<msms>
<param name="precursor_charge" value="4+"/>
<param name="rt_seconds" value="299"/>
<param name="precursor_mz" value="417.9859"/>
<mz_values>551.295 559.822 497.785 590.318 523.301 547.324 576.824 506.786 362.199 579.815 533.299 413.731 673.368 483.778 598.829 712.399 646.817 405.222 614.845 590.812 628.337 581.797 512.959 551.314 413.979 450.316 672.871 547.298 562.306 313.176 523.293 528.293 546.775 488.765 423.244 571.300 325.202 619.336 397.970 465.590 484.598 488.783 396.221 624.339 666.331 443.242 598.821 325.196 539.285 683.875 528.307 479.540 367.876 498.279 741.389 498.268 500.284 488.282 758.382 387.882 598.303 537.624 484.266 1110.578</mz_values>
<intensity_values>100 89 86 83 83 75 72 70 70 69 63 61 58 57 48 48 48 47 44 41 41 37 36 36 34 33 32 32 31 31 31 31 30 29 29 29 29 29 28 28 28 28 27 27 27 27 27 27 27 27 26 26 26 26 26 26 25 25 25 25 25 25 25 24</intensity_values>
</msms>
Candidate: RAPPETRVSQGKSGKA (confidence 99%)
Mods: none; Elemental formula: C69H121N25O23; Monoisotopic mass: 1667.9067 Da; Bonds covered: 9 of 15; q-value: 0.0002; Organism: Mus musculus; Precursor neutral mass: 1667.914 Da; Order not fixed by the main ion series: R1-P3, T6-S9, K15-A16
Ion assignments: 362.199 [y4]; 547.324 [y6]; 559.822 [y11^2]; 624.339 [y12^2]; 672.871 [y13^2]; 325.196 [b3]; 551.295 [b5]; 497.785 [b9^2]; 590.318 [b11^2]; 465.590 [b13^3]; 484.598 [b14^3]; 500.284 [y10-H2O^2]; 712.399 [y14-H2O^2]; 405.222 [b4-NH3]; 488.765 [b9-H2O^2]; 581.797 [b11-NH3^2]; 523.301 [a5]; 413.731 [precursor-NH3^4]; 413.979 [precursor-NH3^4+i]

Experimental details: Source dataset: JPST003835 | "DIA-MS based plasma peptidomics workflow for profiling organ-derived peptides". The sample originates from Mus musculus. Undigested sample; no protease applied. MS used: timsTOF HT.